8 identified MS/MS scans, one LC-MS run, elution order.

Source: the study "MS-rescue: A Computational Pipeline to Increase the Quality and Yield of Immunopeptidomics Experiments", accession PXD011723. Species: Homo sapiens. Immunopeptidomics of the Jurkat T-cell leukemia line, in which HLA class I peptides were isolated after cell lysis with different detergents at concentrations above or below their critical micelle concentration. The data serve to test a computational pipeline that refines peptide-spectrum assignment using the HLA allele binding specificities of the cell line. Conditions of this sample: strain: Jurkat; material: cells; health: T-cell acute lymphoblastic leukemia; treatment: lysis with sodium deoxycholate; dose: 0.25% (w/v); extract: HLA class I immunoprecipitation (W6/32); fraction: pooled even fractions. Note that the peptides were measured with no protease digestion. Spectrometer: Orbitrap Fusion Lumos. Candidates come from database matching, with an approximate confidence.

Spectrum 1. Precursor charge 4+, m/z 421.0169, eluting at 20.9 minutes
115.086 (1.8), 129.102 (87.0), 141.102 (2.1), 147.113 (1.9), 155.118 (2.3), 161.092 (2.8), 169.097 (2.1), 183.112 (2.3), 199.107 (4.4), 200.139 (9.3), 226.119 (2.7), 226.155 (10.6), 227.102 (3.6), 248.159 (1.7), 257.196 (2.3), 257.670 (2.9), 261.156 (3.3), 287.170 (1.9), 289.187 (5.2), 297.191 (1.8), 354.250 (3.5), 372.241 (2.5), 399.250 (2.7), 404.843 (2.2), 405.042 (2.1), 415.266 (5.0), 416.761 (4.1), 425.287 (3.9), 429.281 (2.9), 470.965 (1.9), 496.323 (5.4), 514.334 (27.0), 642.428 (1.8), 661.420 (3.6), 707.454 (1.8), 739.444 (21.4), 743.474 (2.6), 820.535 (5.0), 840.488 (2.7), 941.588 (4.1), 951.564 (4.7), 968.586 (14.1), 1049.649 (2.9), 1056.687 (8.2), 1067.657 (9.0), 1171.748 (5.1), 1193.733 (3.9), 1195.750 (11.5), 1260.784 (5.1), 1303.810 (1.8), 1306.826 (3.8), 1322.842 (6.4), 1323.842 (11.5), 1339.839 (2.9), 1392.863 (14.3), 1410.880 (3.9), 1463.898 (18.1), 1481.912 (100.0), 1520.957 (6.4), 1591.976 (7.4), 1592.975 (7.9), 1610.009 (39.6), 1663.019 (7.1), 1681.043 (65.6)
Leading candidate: AKSAKKVKTPQPKKAA
How sure: 0.99
Runners-up: none
Chemical formula: C75H137N23O20
Mass error: -1.5 ppm
Residues whose order the peaks leave open: P10-Q11, P12-K13
Fragment assignments: 161.092 y2 | 183.112 b2-NH3 | 199.107 int. TP | 200.139 b2 | 226.119 int. PQ | 226.155 int. PK | 257.196 int. KK | 257.670 y5²⁺ | 287.170 b3 | 289.187 y3 | 354.250 int. PKK | 399.250 y11³⁺ | 415.266 int. KSAK | 416.761 precursor-NH3⁴⁺ | 425.287 int. PKKA | 514.334 y5 | 739.444 y7 | 840.488 y8 | 951.564 y9-NH3 | 968.586 y9 | 1049.649 y10-H2O | 1067.657 y10 | 1195.750 y11 | 1306.826 y12-NH3 | 1323.842 y12 | 1392.863 b13 | 1463.898 y14-H2O | 1481.912 y14 | 1520.957 b14 | 1592.975 y15-NH3 | 1610.009 y15 | 1681.043 precursor

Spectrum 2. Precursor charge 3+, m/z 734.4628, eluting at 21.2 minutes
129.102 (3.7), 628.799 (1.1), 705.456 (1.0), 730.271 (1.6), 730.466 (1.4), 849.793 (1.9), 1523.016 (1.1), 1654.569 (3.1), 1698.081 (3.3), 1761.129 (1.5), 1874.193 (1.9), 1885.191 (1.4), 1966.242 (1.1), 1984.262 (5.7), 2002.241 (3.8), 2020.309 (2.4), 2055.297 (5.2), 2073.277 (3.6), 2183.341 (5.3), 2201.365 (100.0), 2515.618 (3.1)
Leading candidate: KAGAAKPRKPAGAAKKPKKVAGA
How sure: 0.90
Runners-up: none
Chemical formula: C98H177N33O24
Mass error: +1.0 ppm
Residues whose order the peaks leave open: G3-A4, A5-K19, G22-A23
Fragment assignments: 1874.193 y19 | 1885.191 b19 | 1966.242 b20-H2O | 1984.262 b20 | 2002.241 y21 | 2055.297 b21 | 2073.277 y22 | 2201.365 precursor

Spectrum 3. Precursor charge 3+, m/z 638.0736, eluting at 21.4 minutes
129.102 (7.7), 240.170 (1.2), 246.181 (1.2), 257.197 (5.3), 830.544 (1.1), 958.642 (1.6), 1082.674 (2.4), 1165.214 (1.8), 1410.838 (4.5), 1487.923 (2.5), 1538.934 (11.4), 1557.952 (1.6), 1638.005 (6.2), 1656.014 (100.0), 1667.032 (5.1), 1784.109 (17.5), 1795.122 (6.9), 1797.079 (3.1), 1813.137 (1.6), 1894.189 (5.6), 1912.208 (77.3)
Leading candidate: KKPATAAGTKKVAKSAKKV
How sure: 0.90
Runners-up: none
Chemical formula: C85H158N26O23
Mass error: -0.2 ppm
Residues whose order the peaks leave open: P3-A4, T5-K10, V12-A16
Fragment assignments: 129.102 b2²⁺ | 240.170 b2-NH3 | 246.181 y2 | 257.197 b2 | 830.544 y8 | 958.642 y9 | 1082.674 b11 | 1487.923 y15 | 1538.934 b16 | 1638.005 y17-H2O | 1656.014 y17 | 1667.032 b17 | 1784.109 y18 | 1795.122 b18 | 1912.208 precursor

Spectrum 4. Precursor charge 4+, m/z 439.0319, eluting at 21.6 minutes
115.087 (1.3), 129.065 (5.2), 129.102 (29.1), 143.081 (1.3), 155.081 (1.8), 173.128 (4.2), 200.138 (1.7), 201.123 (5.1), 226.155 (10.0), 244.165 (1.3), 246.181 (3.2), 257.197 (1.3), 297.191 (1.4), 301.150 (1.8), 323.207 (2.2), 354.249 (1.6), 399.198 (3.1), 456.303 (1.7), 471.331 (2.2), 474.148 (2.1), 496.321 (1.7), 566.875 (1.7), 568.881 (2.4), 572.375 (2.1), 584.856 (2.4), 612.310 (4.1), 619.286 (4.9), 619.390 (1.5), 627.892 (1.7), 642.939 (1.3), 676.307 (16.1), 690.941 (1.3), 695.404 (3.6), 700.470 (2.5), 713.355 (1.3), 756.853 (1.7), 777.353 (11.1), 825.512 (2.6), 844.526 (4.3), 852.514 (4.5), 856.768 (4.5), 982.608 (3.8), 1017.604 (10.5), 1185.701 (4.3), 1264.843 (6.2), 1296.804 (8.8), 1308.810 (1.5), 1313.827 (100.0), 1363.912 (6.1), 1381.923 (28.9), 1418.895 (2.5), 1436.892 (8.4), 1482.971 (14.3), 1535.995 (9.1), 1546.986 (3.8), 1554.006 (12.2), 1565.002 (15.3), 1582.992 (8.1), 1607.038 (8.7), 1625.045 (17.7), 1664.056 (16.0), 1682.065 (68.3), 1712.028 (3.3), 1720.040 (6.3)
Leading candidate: AGAATPKKSIKKTPKKV
How sure: 0.99
Runners-up: none
Chemical formula: C79H145N23O21
Mass error: -0.0 ppm
Residues whose order the peaks leave open: K7-K11, P14-K15, K16-V17
Fragment assignments: 129.065 b2 | 246.181 y2 | 301.150 int. GAAT | 354.249 int. PKK | 471.331 y4 | 572.375 y5 | 642.939 y11²⁺ | 700.470 y6 | 1363.912 y12-H2O | 1381.923 y12 | 1482.971 y13 | 1535.995 y14-H2O | 1554.006 y14 | 1607.038 y15-H2O | 1625.045 y15 | 1664.056 y16-H2O | 1682.065 y16

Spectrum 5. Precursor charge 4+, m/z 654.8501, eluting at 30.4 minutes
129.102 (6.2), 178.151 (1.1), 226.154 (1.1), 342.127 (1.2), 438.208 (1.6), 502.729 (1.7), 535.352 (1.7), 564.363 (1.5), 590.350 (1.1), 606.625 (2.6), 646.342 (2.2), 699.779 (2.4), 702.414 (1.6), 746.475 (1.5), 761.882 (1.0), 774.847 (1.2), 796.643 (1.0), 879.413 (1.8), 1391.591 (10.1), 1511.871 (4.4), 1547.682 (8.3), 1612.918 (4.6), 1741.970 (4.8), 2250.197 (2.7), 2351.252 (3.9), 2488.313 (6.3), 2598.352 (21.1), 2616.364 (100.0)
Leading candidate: GAHTKHNEETGDNVGPLIIKKKET
How sure: 0.90
Runners-up: none
Chemical formula: C112H186N34O38
Mass error: +1.7 ppm
Residues whose order the peaks leave open: G1-A2, K5-E8, G11-N13, V14-G15, P16-L17, I19-T24
Fragment assignments: 438.208 b8²⁺ | 502.729 b9²⁺ | 535.352 y9²⁺ | 746.475 y6 | 879.413 b17²⁺ | 1391.591 b13 | 1511.871 y14 | 1547.682 b15 | 1612.918 y15 | 1741.970 y16 | 2250.197 y20 | 2351.252 y21 | 2488.313 y22 | 2616.364 precursor

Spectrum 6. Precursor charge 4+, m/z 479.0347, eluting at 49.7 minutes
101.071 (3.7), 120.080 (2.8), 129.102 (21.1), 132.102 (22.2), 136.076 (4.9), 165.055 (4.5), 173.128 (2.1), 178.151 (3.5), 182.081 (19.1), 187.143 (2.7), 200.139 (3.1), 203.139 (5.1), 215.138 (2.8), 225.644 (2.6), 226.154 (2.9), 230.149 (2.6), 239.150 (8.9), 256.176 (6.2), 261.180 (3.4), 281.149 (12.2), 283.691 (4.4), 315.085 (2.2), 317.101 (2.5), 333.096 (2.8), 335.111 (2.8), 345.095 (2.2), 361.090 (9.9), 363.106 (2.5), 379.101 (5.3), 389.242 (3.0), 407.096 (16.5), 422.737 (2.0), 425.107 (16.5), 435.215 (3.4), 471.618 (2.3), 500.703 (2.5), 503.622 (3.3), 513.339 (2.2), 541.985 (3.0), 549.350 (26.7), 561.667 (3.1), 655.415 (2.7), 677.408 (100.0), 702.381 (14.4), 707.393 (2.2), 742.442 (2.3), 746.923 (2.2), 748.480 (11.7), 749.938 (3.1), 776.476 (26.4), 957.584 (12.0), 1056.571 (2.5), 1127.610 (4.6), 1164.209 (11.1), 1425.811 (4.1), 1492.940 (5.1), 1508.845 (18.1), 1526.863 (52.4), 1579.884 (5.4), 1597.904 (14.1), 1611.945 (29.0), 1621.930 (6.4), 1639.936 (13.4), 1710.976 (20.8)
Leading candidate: ITKAVAASKERNGLSLAAL
How sure: 0.90
Runners-up: none
Chemical formula: C83H149N25O26
Mass error: -0.5 ppm
Residues whose order the peaks leave open: I1-T2, K3-V5, K9-S15
Fragment assignments: 132.102 y1 | 187.143 a2 | 203.139 y2 | 215.138 b2 | 513.339 b5 | 655.415 b7 | 742.442 b8 | 1508.845 b15-H2O | 1526.863 b15 | 1611.945 a16 | 1621.930 b16-H2O | 1639.936 b16 | 1710.976 b17

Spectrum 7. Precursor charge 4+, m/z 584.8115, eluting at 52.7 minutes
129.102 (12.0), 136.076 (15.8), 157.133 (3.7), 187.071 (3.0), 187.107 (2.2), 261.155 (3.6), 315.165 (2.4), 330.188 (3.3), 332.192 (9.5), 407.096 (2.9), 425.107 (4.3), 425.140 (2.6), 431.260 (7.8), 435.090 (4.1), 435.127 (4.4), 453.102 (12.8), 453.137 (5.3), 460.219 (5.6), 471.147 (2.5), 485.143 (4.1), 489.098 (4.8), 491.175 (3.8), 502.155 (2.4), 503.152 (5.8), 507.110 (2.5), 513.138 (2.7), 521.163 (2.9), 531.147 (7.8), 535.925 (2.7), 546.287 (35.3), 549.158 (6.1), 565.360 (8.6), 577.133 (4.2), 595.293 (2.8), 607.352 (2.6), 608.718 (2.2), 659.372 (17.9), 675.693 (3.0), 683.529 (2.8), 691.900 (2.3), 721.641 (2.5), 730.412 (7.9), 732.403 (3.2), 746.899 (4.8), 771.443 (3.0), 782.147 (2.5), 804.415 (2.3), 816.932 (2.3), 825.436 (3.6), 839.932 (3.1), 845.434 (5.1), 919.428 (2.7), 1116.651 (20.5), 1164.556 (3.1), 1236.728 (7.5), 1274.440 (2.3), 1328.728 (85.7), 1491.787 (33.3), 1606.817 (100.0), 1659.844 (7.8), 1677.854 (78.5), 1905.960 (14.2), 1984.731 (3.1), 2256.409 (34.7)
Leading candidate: GEKKAYVRLAPDYDALDVANK
How sure: 0.99
Runners-up: none
Chemical formula: C104H166N28O33
Mass error: -0.1 ppm
Residues whose order the peaks leave open: G1-E2, K4-A10, N20-K21
Fragment assignments: 129.102 y1-H2O | 136.076 Imm-Y | 187.071 b2 | 261.155 y2 | 315.165 b3 | 330.188 y6²⁺ | 332.192 y3 | 431.260 y4 | 491.175 int. PDYD | 546.287 y5 | 607.352 b11²⁺ | 659.372 y6 | 730.412 y7 | 845.434 y8 | 1116.651 b10 | 1328.728 b12 | 1491.787 b13 | 1606.817 b14 | 1677.854 b15 | 1905.960 b17

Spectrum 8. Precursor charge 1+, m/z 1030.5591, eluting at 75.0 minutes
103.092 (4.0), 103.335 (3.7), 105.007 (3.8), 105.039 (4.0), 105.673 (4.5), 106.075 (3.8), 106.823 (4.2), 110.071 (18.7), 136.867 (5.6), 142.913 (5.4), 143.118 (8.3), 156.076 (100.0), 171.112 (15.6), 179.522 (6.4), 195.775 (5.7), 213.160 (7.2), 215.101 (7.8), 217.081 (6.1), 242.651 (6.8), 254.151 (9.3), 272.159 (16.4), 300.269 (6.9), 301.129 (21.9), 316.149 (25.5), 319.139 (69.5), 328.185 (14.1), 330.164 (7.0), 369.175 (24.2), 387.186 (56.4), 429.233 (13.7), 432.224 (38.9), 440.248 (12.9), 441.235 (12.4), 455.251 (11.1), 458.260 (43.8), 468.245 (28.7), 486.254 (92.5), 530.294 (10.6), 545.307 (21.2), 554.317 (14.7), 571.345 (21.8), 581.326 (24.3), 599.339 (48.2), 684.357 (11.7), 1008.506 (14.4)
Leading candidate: GLTDVILYH
How sure: 0.99
Runners-up: none
Chemical formula: C48H75N11O14
Mass error: +2.3 ppm
Residues whose order the peaks leave open: G1-L2
Fragment assignments: 110.071 Imm-H | 143.118 a2 | 156.076 y1 | 171.112 b2 | 213.160 int. VI | 215.101 int. DV | 217.081 int. TD | 272.159 b3 | 301.129 y2-H2O | 316.149 int. TDV | 319.139 y2 | 328.185 int. DVI | 330.164 int. LTD | 369.175 b4-H2O | 387.186 b4 | 429.233 int. LTDV | 432.224 y3 | 458.260 a5 | 468.245 b5-H2O | 486.254 b5 | 545.307 y4 | 571.345 a6 | 581.326 b6-H2O | 599.339 b6